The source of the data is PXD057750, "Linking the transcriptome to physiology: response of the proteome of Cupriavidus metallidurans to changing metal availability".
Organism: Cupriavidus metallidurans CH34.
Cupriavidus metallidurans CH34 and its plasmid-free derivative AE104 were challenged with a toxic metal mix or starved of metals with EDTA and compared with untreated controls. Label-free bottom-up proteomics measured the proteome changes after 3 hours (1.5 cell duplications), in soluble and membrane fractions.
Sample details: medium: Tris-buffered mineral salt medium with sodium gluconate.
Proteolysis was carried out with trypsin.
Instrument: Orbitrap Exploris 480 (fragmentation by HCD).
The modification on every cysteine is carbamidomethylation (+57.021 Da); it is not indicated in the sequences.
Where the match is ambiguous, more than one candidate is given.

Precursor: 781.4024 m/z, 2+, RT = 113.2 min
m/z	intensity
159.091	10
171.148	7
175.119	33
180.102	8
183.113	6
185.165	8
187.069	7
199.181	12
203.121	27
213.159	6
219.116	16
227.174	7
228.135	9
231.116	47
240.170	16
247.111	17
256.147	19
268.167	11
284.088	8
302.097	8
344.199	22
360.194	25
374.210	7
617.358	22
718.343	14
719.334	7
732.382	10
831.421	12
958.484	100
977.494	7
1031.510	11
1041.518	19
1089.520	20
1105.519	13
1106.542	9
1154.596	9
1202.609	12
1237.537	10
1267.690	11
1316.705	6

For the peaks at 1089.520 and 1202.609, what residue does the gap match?
Here the gap is 113.089, a match for leucine or isoleucine (L/I) with its residue mass of 113.084.

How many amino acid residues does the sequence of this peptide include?
13 residues long.

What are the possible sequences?
1) M[+15.9949]VLIMPEDLSLER (85%)
2) MVLIM[+15.9949]PEDLSLER (15%)
Positional isomers that this scan does not fully resolve.

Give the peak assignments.
175.12 [y1], 617.36 [y5], 732.38 [y6], 958.48 [y8], 1089.52 [y9], 1202.61 [y10], 247.11 [b2], 360.19 [b3], 183.11 [b2-CH4SO], 219.12 [a2], 185.17 [internal VL-CO], 199.18 [internal LI-CO], 213.16 [internal VL], 227.17 [internal LI]

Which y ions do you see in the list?
y1, y5, y6, y8, y9 and y10.